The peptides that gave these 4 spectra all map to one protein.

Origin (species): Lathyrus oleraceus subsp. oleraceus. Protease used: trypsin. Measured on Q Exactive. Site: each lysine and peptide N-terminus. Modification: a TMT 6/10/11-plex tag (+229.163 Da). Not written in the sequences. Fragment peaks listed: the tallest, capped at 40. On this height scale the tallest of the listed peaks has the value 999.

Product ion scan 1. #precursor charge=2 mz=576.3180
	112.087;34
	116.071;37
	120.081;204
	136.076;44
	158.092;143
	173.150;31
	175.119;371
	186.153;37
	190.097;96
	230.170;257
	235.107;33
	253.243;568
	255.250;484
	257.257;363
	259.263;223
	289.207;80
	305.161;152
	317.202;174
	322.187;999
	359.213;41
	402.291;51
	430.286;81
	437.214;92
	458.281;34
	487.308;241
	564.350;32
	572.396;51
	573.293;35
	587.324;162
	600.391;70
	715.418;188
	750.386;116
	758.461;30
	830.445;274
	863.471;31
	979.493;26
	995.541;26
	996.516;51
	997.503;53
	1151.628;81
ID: SLGIDDFR
Est. probability: 99%
Explained peaks:
| m/z | ion |
|---|---|
| 112.087 | immonium R-NH3 |
| 120.081 | immonium F |
| 158.092 | y1-NH3 |
| 175.119 | y1 |
| 230.170 | cleaved tag |
| 289.207 | a1 |
| 305.161 | y2-NH3 |
| 317.202 | b1 |
| 322.187 | y2 |
| 402.291 | a2 |
| 430.286 | b2 |
| 437.214 | y3 |
| 487.308 | b3 |
| 572.396 | a4 |
| 600.391 | b4 |
| 715.418 | b5 |
| 830.445 | b6 |
| 1151.628 | prec |

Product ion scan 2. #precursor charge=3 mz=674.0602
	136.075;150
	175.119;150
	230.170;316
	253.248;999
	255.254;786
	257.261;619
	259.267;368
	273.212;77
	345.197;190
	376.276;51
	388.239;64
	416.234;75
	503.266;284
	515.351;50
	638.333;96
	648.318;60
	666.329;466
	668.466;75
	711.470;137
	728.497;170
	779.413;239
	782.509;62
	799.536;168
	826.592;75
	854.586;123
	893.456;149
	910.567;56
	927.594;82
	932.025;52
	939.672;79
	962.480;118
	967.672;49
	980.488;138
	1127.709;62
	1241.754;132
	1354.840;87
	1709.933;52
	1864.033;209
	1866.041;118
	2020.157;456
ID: DASYLNSLQAPVKR
Est. probability: 99%
Explained peaks:
| m/z | ion |
|---|---|
| 136.075 | immonium Y |
| 175.119 | y1 |
| 230.170 | cleaved tag |
| 345.197 | b1 |
| 388.239 | a2 |
| 416.234 | b2 |
| 503.266 | b3 |
| 515.351 | y2-NH3 |
| 638.333 | a4 |
| 648.318 | b4-H2O |
| 666.329 | b4 |
| 711.470 | y4-NH3 |
| 728.497 | y4 |
| 779.413 | b5 |
| 782.509 | y5-NH3 |
| 799.536 | y5 |
| 893.456 | b6 |
| 910.567 | y6-NH3 |
| 927.594 | y6 |
| 962.480 | b7-H2O |
| 980.488 | b7 |
| 1127.709 | y8 |
| 1241.754 | y9 |
| 1354.840 | y10 |
| 2020.157 | prec |

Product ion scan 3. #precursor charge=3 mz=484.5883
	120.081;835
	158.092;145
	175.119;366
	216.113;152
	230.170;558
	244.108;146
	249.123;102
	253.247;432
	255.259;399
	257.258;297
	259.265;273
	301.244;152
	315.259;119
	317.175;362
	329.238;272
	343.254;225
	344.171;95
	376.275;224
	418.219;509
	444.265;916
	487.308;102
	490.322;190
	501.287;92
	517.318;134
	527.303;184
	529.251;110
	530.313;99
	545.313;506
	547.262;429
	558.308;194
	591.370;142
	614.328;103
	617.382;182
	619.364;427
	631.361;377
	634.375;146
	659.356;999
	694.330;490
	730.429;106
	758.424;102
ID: VDTNVFEGWR
Est. probability: 99%
Explained peaks:
| m/z | ion |
|---|---|
| 120.081 | immonium F |
| 158.092 | y1-NH3 |
| 175.119 | y1 |
| 216.113 | int. GW-CO |
| 230.170 | cleaved tag |
| 244.108 | int. GW |
| 301.244 | a1 |
| 329.238 | b1 |
| 344.171 | y2-NH3 |
| 418.219 | y3 |
| 444.265 | b2 |
| 517.318 | a3 |
| 527.303 | b3-H2O |
| 529.251 | y4-H2O |
| 545.313 | b3 |
| 547.262 | y4 |
| 631.361 | a4 |
| 659.356 | b4 |
| 694.330 | y5 |
| 730.429 | a5 |
| 758.424 | b5 |

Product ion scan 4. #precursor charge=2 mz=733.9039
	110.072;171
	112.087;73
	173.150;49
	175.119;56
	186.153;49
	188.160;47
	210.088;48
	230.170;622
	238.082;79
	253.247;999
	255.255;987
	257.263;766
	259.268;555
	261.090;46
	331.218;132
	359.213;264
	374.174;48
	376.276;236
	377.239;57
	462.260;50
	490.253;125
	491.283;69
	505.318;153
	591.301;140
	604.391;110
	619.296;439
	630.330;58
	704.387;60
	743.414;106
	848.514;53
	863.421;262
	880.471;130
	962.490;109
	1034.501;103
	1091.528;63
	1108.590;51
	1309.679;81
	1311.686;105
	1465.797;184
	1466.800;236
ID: EMELMVEK
Est. probability: 99%
Explained peaks:
| m/z | ion |
|---|---|
| 230.170 | cleaved tag |
| 331.218 | a1 |
| 359.213 | b1 |
| 374.174 | int. MEL |
| 376.276 | y1 |
| 462.260 | a2 |
| 490.253 | b2 |
| 505.318 | y2 |
| 591.301 | a3 |
| 604.391 | y3 |
| 619.296 | b3 |
| 848.514 | y5 |
| 863.421 | b5 |
| 962.490 | b6 |
| 1091.528 | b7 |
| 1108.590 | y7 |
| 1466.800 | prec |

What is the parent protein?
dihydropyrimidinase (KIW84_020585, A0A9D4Y6S0, Pisum sativum).

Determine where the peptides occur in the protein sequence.
EMELMVEK (192-199), SLGIDDFR (381-388), VDTNVFEGWR (468-477), DASYLNSLQAPVKR (524-537).

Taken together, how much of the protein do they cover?
40/542 residues (7%).